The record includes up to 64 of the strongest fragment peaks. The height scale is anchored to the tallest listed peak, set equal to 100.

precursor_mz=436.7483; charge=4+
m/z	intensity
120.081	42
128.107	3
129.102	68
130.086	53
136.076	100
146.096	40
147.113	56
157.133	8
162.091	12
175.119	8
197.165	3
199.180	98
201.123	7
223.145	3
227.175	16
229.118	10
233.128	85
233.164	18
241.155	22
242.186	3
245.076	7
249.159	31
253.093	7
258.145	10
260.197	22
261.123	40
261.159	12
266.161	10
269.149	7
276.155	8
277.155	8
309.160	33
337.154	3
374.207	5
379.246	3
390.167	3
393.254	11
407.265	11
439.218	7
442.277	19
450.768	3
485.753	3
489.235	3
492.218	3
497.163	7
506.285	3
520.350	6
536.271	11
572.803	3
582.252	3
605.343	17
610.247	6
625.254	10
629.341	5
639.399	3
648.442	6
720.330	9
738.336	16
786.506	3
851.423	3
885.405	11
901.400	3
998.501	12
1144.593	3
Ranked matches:
  LIPYLDEDHKIFLK: 0.99
Modified residues: none; Chemical formula: C84H130N18O22; Precursor error: +1.9 ppm; Share of listed intensity explained: 72%; Backbone bonds with an ion: 10 of 13; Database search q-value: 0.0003; Organism: Treponema denticola; Precursor neutral mass: 1742.964 Da; Order not shown by the fragments: P3-Y4, D6-E7
Peak assignments:
120.081	42	immonium F
128.107	3	?
129.102	68	y1-18
130.086	53	y1-17
136.076	100	immonium Y
146.096	40	?
147.113	56	y1
157.133	8	?
162.091	12	?
175.119	8	?
197.165	3	?
199.180	98	a2
201.123	7	internal LD-28
223.145	3	?
227.175	16	b2
229.118	10	internal LD
233.128	85	internal PY-28
233.164	18	internal IF-28
241.155	22	?
242.186	3	y2-18
245.076	7	internal DE
249.159	31	internal YL-28
253.093	7	internal DH
258.145	10	?
260.197	22	y2
261.123	40	internal PY
261.159	12	internal IF
266.161	10	internal HK
269.149	7	?
276.155	8	?
277.155	8	internal YL
309.160	33	?
337.154	3	?
374.207	5	internal IPY
379.246	3	internal HKI
390.167	3	?
393.254	11	y6^2
407.265	11	y3
439.218	7	?
442.277	19	?
450.768	3	y7^2
485.753	3	?
489.235	3	internal PYLD
492.218	3	?
497.163	7	internal DEDH
506.285	3	y8-18^2
520.350	6	y4
536.271	11	?
572.803	3	y9^2
582.252	3	?
605.343	17	?
610.247	6	?
625.254	10	?
629.341	5	y10^2
639.399	3	?
648.442	6	y5
720.330	9	?
738.336	16	?
786.506	3	?
851.423	3	?
885.405	11	?
901.400	3	?
998.501	12	?
1144.593	3	y9

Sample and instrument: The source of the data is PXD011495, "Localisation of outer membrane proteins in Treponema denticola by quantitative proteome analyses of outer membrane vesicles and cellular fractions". Sample organism: Treponema denticola ATCC 35405. Conditions of this sample: strain: ATCC 35405. Protein cleavage by trypsin. The peptides were measured on Q Exactive.